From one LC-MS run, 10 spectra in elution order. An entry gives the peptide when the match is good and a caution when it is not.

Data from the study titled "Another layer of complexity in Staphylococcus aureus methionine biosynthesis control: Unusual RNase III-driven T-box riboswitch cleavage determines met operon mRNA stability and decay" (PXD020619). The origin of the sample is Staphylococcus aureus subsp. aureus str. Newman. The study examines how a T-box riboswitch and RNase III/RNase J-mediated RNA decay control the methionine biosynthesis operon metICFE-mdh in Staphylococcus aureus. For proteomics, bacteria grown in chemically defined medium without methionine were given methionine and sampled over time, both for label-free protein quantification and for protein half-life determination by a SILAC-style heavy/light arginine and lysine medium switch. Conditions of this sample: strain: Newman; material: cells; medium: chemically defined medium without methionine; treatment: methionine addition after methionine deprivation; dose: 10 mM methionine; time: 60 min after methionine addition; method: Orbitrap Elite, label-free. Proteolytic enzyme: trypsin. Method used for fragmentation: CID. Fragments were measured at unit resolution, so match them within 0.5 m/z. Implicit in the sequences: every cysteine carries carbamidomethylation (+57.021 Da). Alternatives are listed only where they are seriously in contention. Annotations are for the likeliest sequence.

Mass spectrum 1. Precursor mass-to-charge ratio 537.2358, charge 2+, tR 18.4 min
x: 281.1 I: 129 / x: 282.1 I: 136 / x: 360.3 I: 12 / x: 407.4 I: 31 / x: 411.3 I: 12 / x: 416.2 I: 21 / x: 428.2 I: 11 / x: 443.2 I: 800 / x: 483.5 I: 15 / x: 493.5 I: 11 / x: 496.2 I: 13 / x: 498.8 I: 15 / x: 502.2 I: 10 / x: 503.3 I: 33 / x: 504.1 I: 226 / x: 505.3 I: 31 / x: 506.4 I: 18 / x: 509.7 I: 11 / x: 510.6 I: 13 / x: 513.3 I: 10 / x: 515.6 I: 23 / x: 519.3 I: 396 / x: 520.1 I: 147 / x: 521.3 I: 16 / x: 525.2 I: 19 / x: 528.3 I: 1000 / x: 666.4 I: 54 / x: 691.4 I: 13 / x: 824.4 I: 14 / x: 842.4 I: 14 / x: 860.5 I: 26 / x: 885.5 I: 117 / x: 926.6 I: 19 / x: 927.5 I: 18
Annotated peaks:
885.5 → y7
443.2 → y7(2+)
416.2 → b4-17
528.3 → precursor-18(2+)
Candidate: STPM[+15.9949]M[+15.9949]EAFK - 85%
Precursor error: +0.1 ppm
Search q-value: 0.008
Residues whose order the peaks leave open: S1-T2, P3-K9

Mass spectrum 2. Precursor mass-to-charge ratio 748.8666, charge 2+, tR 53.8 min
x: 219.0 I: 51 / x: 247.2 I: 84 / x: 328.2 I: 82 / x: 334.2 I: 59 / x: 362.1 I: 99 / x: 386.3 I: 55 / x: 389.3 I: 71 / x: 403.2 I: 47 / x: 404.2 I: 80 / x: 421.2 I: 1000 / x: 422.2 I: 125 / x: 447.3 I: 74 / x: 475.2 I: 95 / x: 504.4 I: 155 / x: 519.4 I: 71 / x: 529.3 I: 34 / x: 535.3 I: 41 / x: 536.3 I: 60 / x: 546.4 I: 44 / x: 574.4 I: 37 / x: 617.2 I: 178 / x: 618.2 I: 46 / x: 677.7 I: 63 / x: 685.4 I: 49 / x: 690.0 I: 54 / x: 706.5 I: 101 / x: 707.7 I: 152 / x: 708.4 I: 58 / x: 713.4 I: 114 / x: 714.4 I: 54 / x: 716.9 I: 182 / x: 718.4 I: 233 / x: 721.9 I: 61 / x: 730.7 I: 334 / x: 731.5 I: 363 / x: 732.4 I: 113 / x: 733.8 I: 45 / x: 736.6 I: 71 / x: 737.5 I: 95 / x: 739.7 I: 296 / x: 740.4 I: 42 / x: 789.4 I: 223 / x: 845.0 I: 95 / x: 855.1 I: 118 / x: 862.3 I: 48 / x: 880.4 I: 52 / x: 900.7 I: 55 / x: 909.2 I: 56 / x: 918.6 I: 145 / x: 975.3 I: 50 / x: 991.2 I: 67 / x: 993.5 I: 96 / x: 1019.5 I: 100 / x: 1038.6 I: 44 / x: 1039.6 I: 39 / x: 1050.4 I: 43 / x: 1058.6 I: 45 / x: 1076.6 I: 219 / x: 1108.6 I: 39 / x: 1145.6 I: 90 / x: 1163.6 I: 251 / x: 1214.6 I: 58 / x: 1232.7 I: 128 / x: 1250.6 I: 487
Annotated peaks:
389.3 → y3
504.4 → y4
718.4 → y6
789.4 → y7
918.6 → y8
1019.5 → y9
1076.6 → y10
1163.6 → y11
1250.6 → y12
247.2 → b2
334.2 → b3
421.2 → b4
708.4 → b7
880.4 → b9
993.5 → b10
1108.6 → b11
1058.6 → y10-18
1145.6 → y11-18
1232.7 → y12-18
403.2 → b4-18
862.3 → b9-18
219.0 → a2
617.2 → y5 or y12-18(2+)
739.7 → precursor-18(2+)
422.2 → b4 13C
Candidate: M[+15.9949]VSSGTEATLDTLR - 99%
Precursor error: -0.1 ppm
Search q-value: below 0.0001
Residues whose order the peaks leave open: M1-V2, T12-R14

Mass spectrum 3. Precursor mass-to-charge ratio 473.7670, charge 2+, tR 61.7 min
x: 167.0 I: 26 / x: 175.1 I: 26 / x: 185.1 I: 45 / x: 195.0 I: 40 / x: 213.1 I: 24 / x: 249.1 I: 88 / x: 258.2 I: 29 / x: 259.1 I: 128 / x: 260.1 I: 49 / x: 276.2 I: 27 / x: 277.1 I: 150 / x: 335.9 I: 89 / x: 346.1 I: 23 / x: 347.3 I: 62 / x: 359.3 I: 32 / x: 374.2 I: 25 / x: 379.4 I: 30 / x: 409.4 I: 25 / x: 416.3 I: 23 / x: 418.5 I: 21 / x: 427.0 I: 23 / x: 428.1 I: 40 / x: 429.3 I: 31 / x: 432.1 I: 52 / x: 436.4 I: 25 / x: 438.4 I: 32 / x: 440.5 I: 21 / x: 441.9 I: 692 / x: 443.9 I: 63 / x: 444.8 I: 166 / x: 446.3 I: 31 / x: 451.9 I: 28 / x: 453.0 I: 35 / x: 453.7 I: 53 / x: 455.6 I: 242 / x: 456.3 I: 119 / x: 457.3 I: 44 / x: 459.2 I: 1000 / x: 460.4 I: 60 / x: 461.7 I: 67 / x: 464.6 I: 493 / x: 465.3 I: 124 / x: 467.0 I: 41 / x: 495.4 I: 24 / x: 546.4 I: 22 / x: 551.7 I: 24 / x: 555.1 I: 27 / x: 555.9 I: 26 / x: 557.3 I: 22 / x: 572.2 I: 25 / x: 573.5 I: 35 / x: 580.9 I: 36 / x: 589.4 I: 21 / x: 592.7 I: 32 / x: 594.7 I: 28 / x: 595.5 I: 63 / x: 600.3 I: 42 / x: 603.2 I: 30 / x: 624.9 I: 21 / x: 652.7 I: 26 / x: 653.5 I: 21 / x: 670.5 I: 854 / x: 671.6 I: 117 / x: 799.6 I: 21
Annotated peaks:
347.3 → y3
573.5 → y5
670.5 → y6
335.9 → y6(2+)
277.1 → b2
374.2 → b3
600.3 → b5
259.1 → b2-18
249.1 → a2
346.1 → a3
464.6 → precursor-18(2+)
671.6 → y6 13C
Candidate: M[+15.9949]EPLLSLK - 99%
Precursor error: -1.1 ppm
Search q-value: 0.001
Residues whose order the peaks leave open: M1-E2, S6-K8

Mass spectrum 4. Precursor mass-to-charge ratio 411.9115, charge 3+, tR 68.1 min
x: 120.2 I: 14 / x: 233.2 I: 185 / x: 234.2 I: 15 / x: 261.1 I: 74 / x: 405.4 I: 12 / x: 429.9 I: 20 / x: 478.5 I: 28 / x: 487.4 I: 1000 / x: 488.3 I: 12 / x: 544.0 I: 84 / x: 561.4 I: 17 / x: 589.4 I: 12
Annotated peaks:
487.4 → y9(2+)
261.1 → b2
544.0 → b10(2+)
233.2 → a2
Candidate: IFGRMIGAQLK - 85%
Precursor error: +5.1 ppm
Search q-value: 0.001
Residues whose order the peaks leave open: I1-F2, G3-L10

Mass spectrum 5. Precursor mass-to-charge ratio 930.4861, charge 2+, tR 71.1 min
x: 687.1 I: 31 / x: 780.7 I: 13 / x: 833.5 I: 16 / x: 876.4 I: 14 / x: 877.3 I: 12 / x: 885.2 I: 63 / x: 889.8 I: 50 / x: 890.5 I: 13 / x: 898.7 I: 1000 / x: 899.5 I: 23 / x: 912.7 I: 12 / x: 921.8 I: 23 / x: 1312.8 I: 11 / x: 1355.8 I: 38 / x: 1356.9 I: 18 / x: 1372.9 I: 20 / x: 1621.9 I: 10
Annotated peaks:
833.5 → y7
687.1 → y12(2+)
898.7 → b8
1355.8 → y12-17
921.8 → precursor-18(2+)
1356.9 → y12-17 13C
Candidate: M[+15.9949]NLIPTVIETTNRGER - 60%

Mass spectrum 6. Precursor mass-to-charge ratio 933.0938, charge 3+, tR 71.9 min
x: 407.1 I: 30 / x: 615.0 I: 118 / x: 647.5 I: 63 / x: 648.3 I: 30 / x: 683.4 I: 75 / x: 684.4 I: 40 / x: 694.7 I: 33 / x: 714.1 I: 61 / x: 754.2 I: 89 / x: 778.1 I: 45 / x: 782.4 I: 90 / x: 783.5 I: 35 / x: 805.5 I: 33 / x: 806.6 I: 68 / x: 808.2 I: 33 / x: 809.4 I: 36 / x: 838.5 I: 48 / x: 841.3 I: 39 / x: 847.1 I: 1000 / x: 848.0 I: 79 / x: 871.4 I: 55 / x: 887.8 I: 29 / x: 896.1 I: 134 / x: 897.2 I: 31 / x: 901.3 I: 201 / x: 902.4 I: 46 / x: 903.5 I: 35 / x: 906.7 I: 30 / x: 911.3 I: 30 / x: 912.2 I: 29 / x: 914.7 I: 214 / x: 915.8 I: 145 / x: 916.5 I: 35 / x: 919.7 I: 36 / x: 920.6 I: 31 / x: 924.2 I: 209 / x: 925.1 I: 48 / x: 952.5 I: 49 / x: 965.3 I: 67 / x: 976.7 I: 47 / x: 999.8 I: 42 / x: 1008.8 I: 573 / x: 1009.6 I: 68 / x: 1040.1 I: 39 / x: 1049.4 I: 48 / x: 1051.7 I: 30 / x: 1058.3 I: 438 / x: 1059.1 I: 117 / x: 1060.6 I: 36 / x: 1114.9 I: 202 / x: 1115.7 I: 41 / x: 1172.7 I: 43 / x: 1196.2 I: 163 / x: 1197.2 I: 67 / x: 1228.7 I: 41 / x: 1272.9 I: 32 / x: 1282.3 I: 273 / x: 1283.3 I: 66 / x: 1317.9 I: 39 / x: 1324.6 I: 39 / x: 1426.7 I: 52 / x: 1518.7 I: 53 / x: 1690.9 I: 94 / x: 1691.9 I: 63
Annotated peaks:
911.3 → y7
1228.7 → y10
615.0 → y10(2+)
1426.7 → y12
714.1 → y12(2+)
778.1 → y13(2+)
806.6 → y14(2+)
914.7 → y16(2+)
1058.3 → y19(2+)
1114.9 → y20(2+)
1196.2 → y21(2+)
1282.3 → y23(2+)
407.1 → b4
683.4 → b6
952.5 → b9-18
782.4 → y6 or b7
1008.8 → y18(2+) or b19(2+)
684.4 → b6 13C
Candidate: YAGDYIVSTSEGKPTPGYESTNM[+15.9949]WK - 98%
Precursor error: +0.2 ppm
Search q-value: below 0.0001
Residues whose order the peaks leave open: Y1-A2, G3-D4, V7-T9, S10-E11, P14-T15, P16-Y18, E19-K25

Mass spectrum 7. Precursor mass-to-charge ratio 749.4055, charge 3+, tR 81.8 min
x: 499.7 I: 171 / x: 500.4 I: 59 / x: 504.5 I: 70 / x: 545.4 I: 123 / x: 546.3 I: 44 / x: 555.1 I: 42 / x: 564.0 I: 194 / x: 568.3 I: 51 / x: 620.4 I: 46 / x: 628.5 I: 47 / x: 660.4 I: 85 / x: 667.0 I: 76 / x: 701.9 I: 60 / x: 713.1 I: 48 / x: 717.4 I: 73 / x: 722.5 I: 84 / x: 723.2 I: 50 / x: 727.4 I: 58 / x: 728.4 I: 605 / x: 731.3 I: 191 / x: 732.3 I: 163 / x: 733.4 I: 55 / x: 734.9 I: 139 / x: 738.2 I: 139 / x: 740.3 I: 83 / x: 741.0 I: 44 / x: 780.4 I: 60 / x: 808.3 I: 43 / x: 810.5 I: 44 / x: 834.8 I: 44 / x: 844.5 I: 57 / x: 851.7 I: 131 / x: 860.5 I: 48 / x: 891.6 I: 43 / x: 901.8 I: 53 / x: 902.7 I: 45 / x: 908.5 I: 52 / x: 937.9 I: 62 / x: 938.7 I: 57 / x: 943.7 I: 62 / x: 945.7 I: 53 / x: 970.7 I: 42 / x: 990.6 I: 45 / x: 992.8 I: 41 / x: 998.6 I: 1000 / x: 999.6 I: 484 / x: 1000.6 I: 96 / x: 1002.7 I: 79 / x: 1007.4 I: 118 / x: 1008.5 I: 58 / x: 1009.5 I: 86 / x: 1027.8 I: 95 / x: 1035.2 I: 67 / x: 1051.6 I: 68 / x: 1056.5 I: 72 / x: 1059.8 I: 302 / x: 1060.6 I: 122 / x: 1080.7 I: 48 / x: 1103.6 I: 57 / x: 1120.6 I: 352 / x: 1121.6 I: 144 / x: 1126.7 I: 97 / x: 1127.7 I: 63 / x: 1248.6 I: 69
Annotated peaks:
545.4 → y5
660.4 → y6
731.3 → y7
844.5 → y8
998.6 → y10
499.7 → y10(2+)
1126.7 → y11
564.0 → y11(2+)
620.4 → y12(2+)
1002.7 → y18(2+)
1059.8 → y19(2+)
860.5 → b7
1007.4 → b8
1120.6 → b9
1248.6 → b10
701.9 → b12(2+)
851.7 → b15(2+)
943.7 → b17(2+)
728.4 → b6-18
1103.6 → b9-17
1027.8 → b19-18(2+)
546.3 → y5 13C
999.6 → y10 13C
1008.5 → b8 13C
1121.6 → b9 13C
1127.7 → y11 13C
Candidate: KNEM[+15.9949]INNFIKPGLADLAVSR - 99%
Precursor error: +2.6 ppm
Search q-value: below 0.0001
Residues whose order the peaks leave open: E3-N7, P11-G12, L16-A17, V18-R20

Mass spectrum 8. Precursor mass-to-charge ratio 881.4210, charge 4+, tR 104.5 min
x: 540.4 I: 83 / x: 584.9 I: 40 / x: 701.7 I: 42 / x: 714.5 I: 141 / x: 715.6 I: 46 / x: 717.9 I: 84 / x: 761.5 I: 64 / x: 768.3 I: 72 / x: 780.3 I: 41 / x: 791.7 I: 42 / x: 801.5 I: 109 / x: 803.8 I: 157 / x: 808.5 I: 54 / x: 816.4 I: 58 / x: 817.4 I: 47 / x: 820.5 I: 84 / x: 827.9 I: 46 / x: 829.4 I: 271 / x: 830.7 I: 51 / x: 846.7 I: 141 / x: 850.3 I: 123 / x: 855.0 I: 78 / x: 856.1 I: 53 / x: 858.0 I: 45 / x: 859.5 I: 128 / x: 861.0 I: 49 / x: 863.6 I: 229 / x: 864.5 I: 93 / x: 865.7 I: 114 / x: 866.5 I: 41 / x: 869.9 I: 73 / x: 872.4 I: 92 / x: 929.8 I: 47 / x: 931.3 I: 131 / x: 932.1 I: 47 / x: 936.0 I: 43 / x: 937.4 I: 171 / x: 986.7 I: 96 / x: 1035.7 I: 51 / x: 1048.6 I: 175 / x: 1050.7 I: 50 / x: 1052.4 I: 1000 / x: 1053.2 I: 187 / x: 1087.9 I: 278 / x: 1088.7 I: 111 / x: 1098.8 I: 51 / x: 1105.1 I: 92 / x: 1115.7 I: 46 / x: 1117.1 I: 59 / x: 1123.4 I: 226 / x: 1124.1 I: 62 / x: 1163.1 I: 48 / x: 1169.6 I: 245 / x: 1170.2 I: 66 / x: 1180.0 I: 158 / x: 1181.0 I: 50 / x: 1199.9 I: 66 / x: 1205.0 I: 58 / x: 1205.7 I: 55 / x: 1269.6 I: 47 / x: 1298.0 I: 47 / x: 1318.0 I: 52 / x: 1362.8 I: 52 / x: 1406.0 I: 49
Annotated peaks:
714.5 → y6
801.5 → y7
986.7 → y9
1115.7 → y10
1050.7 → y19(2+)
1048.6 → b19(2+)
1105.1 → b20(2+)
803.8 → b22(3+)
846.7 → b23(3+)
865.7 → b24(3+)
937.4 → b26(3+)
540.4 → b5-17
715.6 → y6 13C
Candidate: AKELDEM[+15.9949]GADYIAVHTGYDLQAEGQSPLESLR - 90%
Precursor error: -2.0 ppm
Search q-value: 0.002
Residues whose order the peaks leave open: A1-A13, V14-D19, Q21-A22, P27-R32

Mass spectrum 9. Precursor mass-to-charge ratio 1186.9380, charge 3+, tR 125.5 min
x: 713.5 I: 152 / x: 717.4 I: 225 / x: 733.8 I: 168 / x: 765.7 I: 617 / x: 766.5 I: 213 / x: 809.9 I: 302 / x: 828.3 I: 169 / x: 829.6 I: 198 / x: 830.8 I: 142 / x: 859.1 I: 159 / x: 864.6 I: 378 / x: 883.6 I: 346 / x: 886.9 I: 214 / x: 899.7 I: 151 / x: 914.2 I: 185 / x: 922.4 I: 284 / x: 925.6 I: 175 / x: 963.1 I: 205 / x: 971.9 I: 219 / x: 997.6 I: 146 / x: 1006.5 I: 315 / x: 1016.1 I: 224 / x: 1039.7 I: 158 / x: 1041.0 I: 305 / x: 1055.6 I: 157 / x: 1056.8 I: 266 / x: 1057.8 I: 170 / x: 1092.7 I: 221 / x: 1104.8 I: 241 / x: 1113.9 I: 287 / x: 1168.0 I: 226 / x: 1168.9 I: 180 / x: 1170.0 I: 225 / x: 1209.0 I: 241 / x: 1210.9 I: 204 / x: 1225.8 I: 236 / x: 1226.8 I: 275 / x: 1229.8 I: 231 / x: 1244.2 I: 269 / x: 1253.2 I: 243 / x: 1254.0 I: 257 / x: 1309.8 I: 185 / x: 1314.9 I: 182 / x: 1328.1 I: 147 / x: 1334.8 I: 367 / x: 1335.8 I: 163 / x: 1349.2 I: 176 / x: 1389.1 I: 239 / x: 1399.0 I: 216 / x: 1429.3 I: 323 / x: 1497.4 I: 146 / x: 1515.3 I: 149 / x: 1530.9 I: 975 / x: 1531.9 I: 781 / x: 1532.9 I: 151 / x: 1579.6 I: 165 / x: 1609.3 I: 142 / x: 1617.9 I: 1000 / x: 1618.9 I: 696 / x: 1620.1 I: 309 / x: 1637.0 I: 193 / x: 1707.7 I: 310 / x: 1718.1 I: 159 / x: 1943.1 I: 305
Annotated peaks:
864.6 → y9
1092.7 → y11
1334.8 → y13
717.4 → y14(2+)
1530.9 → y15
1617.9 → y16
809.9 → y16(2+)
859.1 → y17(2+)
1168.0 → y23(2+)
1041.0 → y30(3+)
829.6 → b7
1225.8 → b11
922.4 → b17(2+)
971.9 → b18(2+)
925.6 → b8-17
1389.1 → b26-18(2+)
1335.8 → y13 13C
1531.9 → y15 13C
1618.9 → y16 13C
Candidate: QVDPNKFLIGIGQTEMAVSPVNQDIVSM[+15.9949]GANAAK - 90%
Precursor error: +1.8 ppm
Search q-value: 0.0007
Residues whose order the peaks leave open: Q1-P4, N5-F7, L8-I11, G12-A17, N22-Q23, D24-I25, V26-K34

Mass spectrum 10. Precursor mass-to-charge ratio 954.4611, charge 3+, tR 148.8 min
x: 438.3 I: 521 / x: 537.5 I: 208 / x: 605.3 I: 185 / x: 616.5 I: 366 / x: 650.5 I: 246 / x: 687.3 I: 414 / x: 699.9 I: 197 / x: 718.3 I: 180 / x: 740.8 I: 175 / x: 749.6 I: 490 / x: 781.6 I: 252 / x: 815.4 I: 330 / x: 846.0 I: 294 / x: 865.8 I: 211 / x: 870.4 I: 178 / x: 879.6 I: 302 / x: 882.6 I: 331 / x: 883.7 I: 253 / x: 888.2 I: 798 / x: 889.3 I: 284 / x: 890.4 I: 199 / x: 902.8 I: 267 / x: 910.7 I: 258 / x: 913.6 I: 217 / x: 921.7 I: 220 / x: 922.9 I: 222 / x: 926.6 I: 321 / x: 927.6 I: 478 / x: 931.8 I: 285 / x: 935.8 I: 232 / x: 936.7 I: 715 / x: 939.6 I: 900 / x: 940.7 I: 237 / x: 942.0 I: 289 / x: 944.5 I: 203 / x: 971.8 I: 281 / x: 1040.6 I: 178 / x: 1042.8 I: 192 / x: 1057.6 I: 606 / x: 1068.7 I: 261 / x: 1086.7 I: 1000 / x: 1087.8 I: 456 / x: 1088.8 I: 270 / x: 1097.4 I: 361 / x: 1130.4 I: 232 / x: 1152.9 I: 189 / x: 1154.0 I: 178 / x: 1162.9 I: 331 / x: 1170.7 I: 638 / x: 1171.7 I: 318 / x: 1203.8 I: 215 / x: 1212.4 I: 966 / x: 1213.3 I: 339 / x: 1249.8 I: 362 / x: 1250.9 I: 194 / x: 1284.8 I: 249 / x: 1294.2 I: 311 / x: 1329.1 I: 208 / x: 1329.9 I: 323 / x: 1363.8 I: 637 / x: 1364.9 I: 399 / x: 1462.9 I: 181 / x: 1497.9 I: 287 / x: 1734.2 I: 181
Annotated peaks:
438.3 → y4
537.5 → y5
650.5 → y6
781.6 → y7
882.6 → y8
939.6 → y9
1086.7 → y10
1249.8 → y11
1363.8 → y12
1462.9 → y13
846.0 → y15(2+)
902.8 → y16(2+)
1212.4 → b21(2+)
1294.2 → b22(2+)
1329.9 → b23(2+)
1068.7 → y10-18
1040.6 → b9-18
879.6 → b15-18(2+)
1203.8 → b21-18(2+)
940.7 → y9 13C
1250.9 → y11 13C
1364.9 → y12 13C
Candidate: ETEEQAQELLNNVNYFGTMLVYAGK - 99%
Precursor error: +0.9 ppm
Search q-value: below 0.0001
Residues whose order the peaks leave open: E1-L9, G24-K25